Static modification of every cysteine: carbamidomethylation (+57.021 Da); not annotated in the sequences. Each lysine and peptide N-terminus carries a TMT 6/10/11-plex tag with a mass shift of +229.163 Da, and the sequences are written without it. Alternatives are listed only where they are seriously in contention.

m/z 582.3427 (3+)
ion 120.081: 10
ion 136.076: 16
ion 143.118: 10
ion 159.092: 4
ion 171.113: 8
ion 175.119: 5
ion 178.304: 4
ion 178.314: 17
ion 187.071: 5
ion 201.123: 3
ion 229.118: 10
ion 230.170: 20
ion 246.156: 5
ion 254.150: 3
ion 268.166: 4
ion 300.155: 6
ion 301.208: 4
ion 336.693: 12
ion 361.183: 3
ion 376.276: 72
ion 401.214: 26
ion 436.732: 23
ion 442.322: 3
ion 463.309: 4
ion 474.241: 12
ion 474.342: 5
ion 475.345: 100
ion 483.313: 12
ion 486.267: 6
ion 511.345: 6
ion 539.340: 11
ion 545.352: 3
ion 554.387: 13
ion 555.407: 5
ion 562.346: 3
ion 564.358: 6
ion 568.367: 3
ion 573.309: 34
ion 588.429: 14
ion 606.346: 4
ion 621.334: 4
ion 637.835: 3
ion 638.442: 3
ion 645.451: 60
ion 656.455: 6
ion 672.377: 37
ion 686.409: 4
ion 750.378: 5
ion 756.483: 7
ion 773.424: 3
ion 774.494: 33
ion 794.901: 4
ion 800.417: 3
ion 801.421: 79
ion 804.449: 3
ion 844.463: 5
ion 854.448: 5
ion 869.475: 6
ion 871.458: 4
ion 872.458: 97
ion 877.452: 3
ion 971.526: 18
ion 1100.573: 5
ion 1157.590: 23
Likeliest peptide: EDVVEAVEGIVK [secure, 99%]
Modifications: only the fixed ones; Chemical formula: C72[13C]8H135N15[15N]2O25; Precursor mass error: +2.2 ppm; Intensity explained: 71%; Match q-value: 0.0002; Residues whose order the peaks leave open: E1-D2
Peak identities: y2+ at 475.345 | b6+ at 872.458 | b5+ at 801.421 | y1+ at 376.276 | y4+ at 645.451 | b4+ at 672.377 | b3+ at 573.309 | y5+ at 774.494 | b9+ at 1157.590 | cleaved tag at 230.170 | b7+ at 971.526 | y3+ at 588.429 | b2+ at 474.241 | int(AV-CO) at 143.118 | int(VE) at 229.118 | int(AV) at 171.113 | y5-H2O+ at 756.483 | int(VEA) at 300.155 | int(EG) at 187.071 | b8+ at 1100.573 | a6+ at 844.463 | b6-H2O+ at 854.448 | a5+ at 773.424 | int(VE-CO) at 201.123

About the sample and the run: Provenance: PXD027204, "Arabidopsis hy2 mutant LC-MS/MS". Source organism: Arabidopsis thaliana. The sample: strain: Col-4; material: seedlings; genotype: wild type; medium: half-strength Murashige and Skoog, 1% sucrose, agar; fraction: 5. Proteins were cut into peptides with trypsin. Instrument: Orbitrap Fusion Lumos, HCD.